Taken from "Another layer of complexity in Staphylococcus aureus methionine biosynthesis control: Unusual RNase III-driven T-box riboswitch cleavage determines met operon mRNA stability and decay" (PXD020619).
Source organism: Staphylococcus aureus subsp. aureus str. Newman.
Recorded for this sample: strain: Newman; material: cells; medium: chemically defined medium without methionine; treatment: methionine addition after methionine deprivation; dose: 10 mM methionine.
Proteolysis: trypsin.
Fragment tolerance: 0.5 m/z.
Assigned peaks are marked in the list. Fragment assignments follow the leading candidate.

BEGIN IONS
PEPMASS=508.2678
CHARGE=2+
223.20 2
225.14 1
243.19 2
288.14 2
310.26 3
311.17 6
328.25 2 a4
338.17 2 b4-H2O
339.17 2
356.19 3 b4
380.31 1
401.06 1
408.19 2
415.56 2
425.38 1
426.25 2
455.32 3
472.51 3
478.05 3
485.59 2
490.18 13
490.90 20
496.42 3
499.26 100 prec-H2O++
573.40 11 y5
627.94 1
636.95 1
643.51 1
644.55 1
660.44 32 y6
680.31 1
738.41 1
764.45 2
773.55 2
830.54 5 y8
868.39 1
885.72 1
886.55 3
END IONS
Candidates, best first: {"ANGLSGNNIR": "99%"}
PTMs: none | Elemental formula: C40H70N16O15 | Precursor error: +0.4 ppm | Explained intensity: 63% | Cleavages seen: 3 of 9 | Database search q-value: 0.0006 | Protein match: Elastin-binding protein EbpS (ebpS, A6QH29) | Protein positions: 469-478 | Protein's organism: Staphylococcus aureus | Precursor neutral mass: 1014.521 Da | Residues the ladder does not order: A1-N2, G3-L4, G6-R10